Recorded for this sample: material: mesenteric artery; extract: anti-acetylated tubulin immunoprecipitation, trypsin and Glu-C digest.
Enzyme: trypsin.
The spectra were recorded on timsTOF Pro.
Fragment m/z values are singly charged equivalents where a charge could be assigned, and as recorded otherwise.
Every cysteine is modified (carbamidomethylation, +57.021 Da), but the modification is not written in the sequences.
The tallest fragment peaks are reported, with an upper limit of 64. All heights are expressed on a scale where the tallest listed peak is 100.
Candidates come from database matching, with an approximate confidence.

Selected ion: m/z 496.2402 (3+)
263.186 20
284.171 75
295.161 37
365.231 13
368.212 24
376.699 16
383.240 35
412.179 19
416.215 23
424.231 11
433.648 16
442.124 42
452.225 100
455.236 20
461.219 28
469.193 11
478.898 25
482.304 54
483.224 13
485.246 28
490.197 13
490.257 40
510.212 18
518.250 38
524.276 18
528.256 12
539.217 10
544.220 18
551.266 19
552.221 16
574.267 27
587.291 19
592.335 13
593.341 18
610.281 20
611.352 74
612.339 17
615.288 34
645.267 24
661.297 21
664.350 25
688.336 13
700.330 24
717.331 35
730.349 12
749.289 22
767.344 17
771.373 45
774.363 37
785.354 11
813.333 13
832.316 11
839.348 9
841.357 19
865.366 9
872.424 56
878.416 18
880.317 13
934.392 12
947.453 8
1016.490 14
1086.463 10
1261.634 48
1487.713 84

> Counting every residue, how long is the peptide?
Residues: 12.

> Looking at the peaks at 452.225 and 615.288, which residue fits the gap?
They sit 163.063 apart, and that matches tyrosine (Y) (residue mass 163.063).

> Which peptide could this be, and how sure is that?
SHNLYTCEVVHK [high]

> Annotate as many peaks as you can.
284.171: y2, 365.231: y3-H2O, 383.240: y3, 424.231: a4, 452.225: b4, 482.304: y4, 490.197: internal-TCEV, 518.250: y8++, 528.256: internal-HNLY, 544.220: b9-NH3++, 587.291: a5, 593.341: y5-H2O, 611.352: y5, 615.288: b5, 700.330: y11++, 771.373: y6, 872.424: y7, 1086.463: b9-H2O

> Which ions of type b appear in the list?
b4 and b5.